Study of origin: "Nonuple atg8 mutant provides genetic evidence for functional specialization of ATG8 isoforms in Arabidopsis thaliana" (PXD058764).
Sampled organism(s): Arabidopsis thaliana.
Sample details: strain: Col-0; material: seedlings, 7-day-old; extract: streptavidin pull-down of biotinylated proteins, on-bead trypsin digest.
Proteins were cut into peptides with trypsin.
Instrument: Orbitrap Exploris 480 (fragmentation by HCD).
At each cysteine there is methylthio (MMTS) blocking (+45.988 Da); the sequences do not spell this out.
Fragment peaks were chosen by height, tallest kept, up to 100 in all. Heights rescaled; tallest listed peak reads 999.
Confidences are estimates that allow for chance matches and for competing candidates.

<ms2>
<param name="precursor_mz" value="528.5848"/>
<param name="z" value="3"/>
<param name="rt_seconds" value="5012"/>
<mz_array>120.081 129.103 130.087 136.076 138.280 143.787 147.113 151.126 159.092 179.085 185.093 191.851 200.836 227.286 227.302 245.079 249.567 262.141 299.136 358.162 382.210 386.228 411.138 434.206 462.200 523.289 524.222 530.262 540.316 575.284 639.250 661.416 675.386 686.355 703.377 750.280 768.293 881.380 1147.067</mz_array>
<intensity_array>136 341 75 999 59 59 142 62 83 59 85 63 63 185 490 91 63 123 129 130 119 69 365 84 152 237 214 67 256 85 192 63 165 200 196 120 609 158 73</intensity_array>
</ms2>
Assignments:
| m/z | ion |
|---|---|
| 147.11 | y1 |
| 262.14 | y2 |
| 411.14 | y3 |
| 524.22 | y4 |
| 639.25 | y5 |
| 768.29 | y6 |
| 881.38 | y7 |
| 540.32 | b5 |
| 703.38 | b6 |
| 129.10 | y1-H2O |
| 130.09 | y1-NH3 |
| 750.28 | y6-H2O |
| 523.29 | b5-NH3 |
| 686.36 | b6-NH3 |
| 675.39 | a6 |
| 185.09 | internal PS |
| 245.08 | internal ED |
| 299.14 | internal PSN |
| 358.16 | internal IED |
| 462.20 | internal PSNY |
| 575.28 | internal PSNYI |
| 136.08 | imm. Y |
Matches:
1) KLPSNYIEDICDK (confidence 99%)
Chemical formula: C68H110N16O23S2 | Theoretical neutral mass: 1582.7371 Da | Error: -2.9 ppm | Explained intensity: 74% | Cleavages seen: 8 of 12 | Observed mass: 1582.733 Da